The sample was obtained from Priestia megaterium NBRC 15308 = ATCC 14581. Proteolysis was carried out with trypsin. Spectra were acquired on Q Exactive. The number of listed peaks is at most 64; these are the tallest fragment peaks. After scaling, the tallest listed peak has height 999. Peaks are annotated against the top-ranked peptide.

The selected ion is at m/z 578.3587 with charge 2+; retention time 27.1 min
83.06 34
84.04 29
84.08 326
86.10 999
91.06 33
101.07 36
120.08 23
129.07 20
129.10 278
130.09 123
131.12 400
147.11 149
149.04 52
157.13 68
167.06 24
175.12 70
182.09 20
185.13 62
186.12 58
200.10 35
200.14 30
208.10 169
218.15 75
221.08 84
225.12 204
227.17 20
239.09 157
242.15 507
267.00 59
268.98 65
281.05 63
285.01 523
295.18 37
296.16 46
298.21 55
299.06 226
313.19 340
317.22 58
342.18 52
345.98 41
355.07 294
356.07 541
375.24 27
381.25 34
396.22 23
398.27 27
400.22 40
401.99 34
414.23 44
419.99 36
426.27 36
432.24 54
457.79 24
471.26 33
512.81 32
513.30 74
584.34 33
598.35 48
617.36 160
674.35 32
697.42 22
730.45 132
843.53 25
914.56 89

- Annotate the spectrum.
  84.04	imm. Q-NH3
84.08	imm. K-NH3
86.10	imm. L/I
101.07	imm. Q
129.10	y(1)-H2O
130.09	y(1)-NH3
147.11	y(1)
157.13	int(AL-CO)
185.13	int(AL)
186.12	int(GK)
200.10	int(QA)
200.14	y(2)-H2O
218.15	y(2)
225.12	b(2)-NH3
227.17	int(LL)
242.15	b(2)
295.18	b(3)-H2O
296.16	b(3)-NH3
313.19	b(3)
317.22	y(3)
398.27	a(4)
400.22	int(GKDV)
414.23	y(4)-H2O
426.27	b(4)
432.24	y(4)
457.79	y(9)^2
512.81	y(10)-H2O^2
513.30	y(10)-NH3^2
617.36	y(6)
730.45	y(7)
843.53	y(8)
914.56	y(9)

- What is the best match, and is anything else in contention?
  {"LQALLGKDVAK": "near certain"}